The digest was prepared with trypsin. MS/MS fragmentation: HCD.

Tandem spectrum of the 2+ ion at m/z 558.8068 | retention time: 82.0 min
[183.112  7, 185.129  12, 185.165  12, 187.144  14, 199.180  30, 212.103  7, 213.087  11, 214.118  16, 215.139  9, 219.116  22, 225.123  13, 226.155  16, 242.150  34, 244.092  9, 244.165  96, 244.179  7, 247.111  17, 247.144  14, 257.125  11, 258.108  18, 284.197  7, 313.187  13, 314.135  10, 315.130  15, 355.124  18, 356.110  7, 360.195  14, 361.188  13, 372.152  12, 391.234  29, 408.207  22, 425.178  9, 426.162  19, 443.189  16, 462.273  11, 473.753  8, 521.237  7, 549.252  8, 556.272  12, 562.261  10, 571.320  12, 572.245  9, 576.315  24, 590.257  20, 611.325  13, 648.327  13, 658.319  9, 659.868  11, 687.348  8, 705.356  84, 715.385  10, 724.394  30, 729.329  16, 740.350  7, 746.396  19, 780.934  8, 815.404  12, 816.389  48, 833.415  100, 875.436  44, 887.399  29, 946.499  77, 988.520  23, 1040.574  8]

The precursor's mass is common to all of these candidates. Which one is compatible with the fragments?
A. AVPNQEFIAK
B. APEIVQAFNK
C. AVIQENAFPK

AVIQENAFPK, option C.

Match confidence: near certain, 99%
Explained peaks:
m/z 226.155: y2-H2O
m/z 242.150: internal IQ
m/z 244.092: internal EN
m/z 244.165: y2
m/z 258.108: internal QE
m/z 284.197: b3
m/z 315.130: internal ENA
m/z 372.152: internal QEN
m/z 391.234: y3
m/z 408.207: y7-H2O++
m/z 443.189: internal QENA
m/z 462.273: y4
m/z 473.753: y8++
m/z 576.315: y5
m/z 687.348: y6-H2O
m/z 705.356: y6
m/z 815.404: y7-H2O
m/z 816.389: y7-NH3
m/z 833.415: y7
m/z 946.499: y8